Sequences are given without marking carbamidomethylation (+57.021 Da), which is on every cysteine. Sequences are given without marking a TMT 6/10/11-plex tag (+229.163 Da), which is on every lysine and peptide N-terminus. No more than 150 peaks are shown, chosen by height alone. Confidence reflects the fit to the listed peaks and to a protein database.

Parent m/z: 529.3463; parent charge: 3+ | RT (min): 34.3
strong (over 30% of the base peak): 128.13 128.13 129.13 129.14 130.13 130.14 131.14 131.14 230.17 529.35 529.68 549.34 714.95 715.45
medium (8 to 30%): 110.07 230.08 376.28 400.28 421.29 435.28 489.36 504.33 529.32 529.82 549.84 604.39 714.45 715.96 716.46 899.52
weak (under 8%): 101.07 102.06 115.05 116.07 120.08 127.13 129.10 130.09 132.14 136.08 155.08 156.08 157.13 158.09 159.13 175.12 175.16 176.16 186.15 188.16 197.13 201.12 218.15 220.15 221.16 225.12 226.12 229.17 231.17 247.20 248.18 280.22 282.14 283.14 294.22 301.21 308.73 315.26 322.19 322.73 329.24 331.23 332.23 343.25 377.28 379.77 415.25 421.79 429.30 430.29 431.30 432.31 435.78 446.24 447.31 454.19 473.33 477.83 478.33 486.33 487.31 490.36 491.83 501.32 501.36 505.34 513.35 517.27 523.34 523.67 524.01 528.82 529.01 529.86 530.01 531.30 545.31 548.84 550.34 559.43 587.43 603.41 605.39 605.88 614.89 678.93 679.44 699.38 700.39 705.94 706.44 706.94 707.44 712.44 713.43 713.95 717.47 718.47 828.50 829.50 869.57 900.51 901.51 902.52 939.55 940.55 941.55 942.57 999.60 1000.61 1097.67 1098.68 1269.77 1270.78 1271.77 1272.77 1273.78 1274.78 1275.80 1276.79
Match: KGPQIDIK
Confidence: very high
PTMs: only the fixed ones | Formula: C64[13C]12H131N14[15N]3O18 | Theoretical neutral mass: 1585.0172 Da | Error: -0.1 ppm | Share of listed intensity explained: 65% | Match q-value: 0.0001 | Protein match: Protein AHNAK2 (AHNAK2, Q8IVF2) | Position in protein: 3242-3249
Explained peaks:
376.28 y1
489.36 y2
604.39 y3
717.47 y4
942.57 y6
999.60 y7
587.43 b1
294.22 b1^2
322.73 b2^2
435.28 b4^2
491.83 b5^2
1097.67 b6
549.34 b6^2
605.88 b7^2
828.50 y5-17
559.43 a1
523.34 prec-18^3
523.67 prec-17^3
529.35 prec^3
283.14 internal GPQ
101.07 imm(Q)
230.17 whole tag
127.13 tag reporter
128.13 tag reporter
128.13 tag reporter
129.13 tag reporter
129.14 tag reporter
130.13 tag reporter
130.14 tag reporter
131.14 tag reporter
131.14 tag reporter
132.14 tag reporter M+1
231.17 whole tag M+1
377.28 y1 M+1
435.78 b4^2 M+1
490.36 y2 M+1
524.01 prec-17^3 M+1
529.68 prec^3 M+1
530.01 prec^3 M+2
549.84 b6^2 M+1
550.34 b6^2 M+2
605.39 y3 M+1
718.47 y4 M+1
829.50 y5-17 M+1
1000.61 y7 M+1
1098.68 b6 M+1

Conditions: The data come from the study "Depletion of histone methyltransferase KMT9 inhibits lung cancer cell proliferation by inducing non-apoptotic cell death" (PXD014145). The material is from Homo sapiens. Sample details: strain: A549; material: cells; time: 3 days after transfection; medium: DMEM with 10% fetal calf serum; mixed conditions: siControl and siKMT9alpha knock-down, 4 replicates each. The peptides come from proteins digested with trypsin. Acquisition details: instrument Q Exactive, fragmentation HCD.